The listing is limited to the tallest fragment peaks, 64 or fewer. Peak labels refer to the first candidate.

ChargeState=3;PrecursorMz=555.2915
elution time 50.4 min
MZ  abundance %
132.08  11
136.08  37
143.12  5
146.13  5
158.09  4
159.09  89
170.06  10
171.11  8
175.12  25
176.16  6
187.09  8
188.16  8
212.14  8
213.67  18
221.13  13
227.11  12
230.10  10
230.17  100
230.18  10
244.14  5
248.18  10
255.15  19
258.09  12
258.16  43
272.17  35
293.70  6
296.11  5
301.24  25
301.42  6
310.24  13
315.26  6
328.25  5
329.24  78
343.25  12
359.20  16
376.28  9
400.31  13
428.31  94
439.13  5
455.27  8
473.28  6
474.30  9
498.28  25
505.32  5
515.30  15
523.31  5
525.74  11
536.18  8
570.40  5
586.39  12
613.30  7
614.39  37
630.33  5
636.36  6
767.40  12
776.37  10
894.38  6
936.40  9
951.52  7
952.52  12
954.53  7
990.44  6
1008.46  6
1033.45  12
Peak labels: [(175.12, "y1 +R"), (272.17, "y2 +P"), (515.30, "y4 +SR"), (258.16, "y4 2+"), (630.33, "y5 +D"), (525.74, "y8 2+ +PC[Carbamidomethyl]Y"), (329.24, "b1 +[TMT6plex]-V"), (428.31, "b2 +V"), (614.39, "b3 +W"), (158.09, "y1-NH3"), (255.15, "y2-NH3"), (498.28, "y4-NH3"), (613.30, "y5-NH3"), (776.37, "y6-NH3"), (936.40, "y7-NH3"), (1033.45, "y8-NH3"), (301.24, "a1"), (400.31, "a2"), (586.39, "a3"), (230.10, "internal-PC[Carbamidomethyl]-CO"), (244.14, "internal-SR"), (258.09, "internal-PC[Carbamidomethyl]"), (439.13, "internal-C[Carbamidomethyl]YD"), (536.18, "internal-PC[Carbamidomethyl]YD"), (136.08, "Y immonium"), (159.09, "W immonium"), (230.17, "cleaved tag")]
Match: [TMT6plex]-VVWPC[Carbamidomethyl]YDSRPR
Assignment confidence: confident
Next best: none in contention
Calculated mass: 1662.8503 Da; Mass error: +1.4 ppm; Bonds covered: 7 of 10; Organism: Mus musculus

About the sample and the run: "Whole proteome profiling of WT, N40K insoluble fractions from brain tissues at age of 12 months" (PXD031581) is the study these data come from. The sample was prepared from Mus musculus. Recorded for this sample: run type: fraction series; material: hippocampus; time: 12 months of age; extract: RIPA-insoluble fraction (8 M urea, 2% SDS); tmt mix: wild type and N40K transgenic; fraction: 25. Digested with trypsin. The peptide ions were fragmented by HCD; the mass spectrometer was Q Exactive HF.